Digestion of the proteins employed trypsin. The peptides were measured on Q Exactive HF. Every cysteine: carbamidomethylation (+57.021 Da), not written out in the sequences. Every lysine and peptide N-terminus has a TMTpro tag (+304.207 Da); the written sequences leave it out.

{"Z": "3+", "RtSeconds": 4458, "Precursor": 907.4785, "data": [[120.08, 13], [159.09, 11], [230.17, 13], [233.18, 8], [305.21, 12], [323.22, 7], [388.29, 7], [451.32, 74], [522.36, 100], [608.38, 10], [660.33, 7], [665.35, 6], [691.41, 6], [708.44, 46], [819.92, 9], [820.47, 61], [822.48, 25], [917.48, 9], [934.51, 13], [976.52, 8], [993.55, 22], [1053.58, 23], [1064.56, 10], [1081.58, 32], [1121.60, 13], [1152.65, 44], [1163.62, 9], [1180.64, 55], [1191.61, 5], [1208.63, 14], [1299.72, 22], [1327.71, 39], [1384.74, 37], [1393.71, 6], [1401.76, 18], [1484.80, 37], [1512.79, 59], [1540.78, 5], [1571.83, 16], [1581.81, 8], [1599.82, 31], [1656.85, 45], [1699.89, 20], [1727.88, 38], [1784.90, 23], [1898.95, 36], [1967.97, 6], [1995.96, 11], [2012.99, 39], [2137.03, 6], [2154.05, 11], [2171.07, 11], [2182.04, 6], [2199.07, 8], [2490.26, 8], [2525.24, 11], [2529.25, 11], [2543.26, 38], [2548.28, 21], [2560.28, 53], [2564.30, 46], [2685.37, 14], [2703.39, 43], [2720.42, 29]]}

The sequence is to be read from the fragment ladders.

For precursor m/z 907.4785 and charge 3+: neutral mass 2719.414 Da.

The y ions, taken from the C-terminus, build up from water plus a proton (19.018):
y1 451.32: +432.30 = K(+304.21)
y2 522.36: +71.04 = A
y3 708.44: +186.08 = W
y4 822.48: +114.04 = N
y6 993.55: +171.07 = a gap that may be G + N (this step gives no order)
y? 1121.60: +128.05 = a gap that may be Q, or A + G (this step gives no order)
y? 1208.63: +87.03 = S
y? 1393.71: +185.08 = a gap that may be A + N, or G + Q (this step gives no order)
y? 1540.78: +147.07 = F
Step from the last y ion to MH+: 1179.64 = a gap of unknown composition

b series, read from the N-terminus, beginning at a proton (1.007):
b2 608.38: +607.37 = a gap that may be F + R, after taking off the terminal +304.21 (this step gives no order)
b4 820.47: +212.09 = a gap that may be D + P (this step gives no order)
b5 934.51: +114.04 = N
b6 1081.58: +147.07 = F
b7 1180.64: +99.06 = V
b8 1327.71: +147.07 = F
b9 1384.74: +57.03 = G
b10 1512.79: +128.05 = Q
b11 1599.82: +87.03 = S
b12 1656.85: +57.03 = G
b13 1727.88: +71.03 = A
b14 1784.90: +57.02 = G
b15 1898.95: +114.05 = N
b16 2012.99: +114.04 = N
b17 2199.07: +186.08 = W
Last b ion to MH+ minus water: 503.34 = a gap that may be A + K(+304.21) (this step gives no order)

So far the sequence reads <607.37><212.09>NFVFGQSGAGNNWAK, with masses in place of the unread parts.

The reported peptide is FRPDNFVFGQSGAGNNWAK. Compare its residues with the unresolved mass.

The gap of 607.37 is [TMTpro]-FR, calculated 607.377.
The gap of 212.09 is PD, calculated 212.080.
Its calculated mass is 2719.412 Da, and the precursor gives 2719.414.

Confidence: 0.99
Assignments: y(1) at 451.32; y(2) at 522.36; y(3) at 708.44; y(4) at 822.48; y(6) at 993.55; y(8) at 1121.60; y(9) at 1208.63; y(11) at 1393.71; y(12) at 1540.78; b(2) at 608.38; b(4) at 820.47; b(5) at 934.51; b(6) at 1081.58; b(7) at 1180.64; b(8) at 1327.71; b(9) at 1384.74; b(10) at 1512.79; b(11) at 1599.82; b(12) at 1656.85; b(13) at 1727.88; b(14) at 1784.90; b(15) at 1898.95; b(16) at 2012.99; b(17) at 2199.07; y(3)-NH3 at 691.41; y(6)-NH3 at 976.52; y(9)-NH3 at 1191.61; b(5)-NH3 at 917.48; b(7)-NH3 at 1163.62; b(11)-H2O at 1581.81; b(12)-H2O(2+) at 819.92; b(16)-NH3 at 1995.96; b(17)-NH3 at 2182.04; a(6) at 1053.58; a(7) at 1152.65; a(8) at 1299.72; a(10) at 1484.80; a(11) at 1571.83; a(13) at 1699.89; a(17) at 2171.07; p at 2720.42; imm F at 120.08; imm W at 159.09; intact tag at 305.21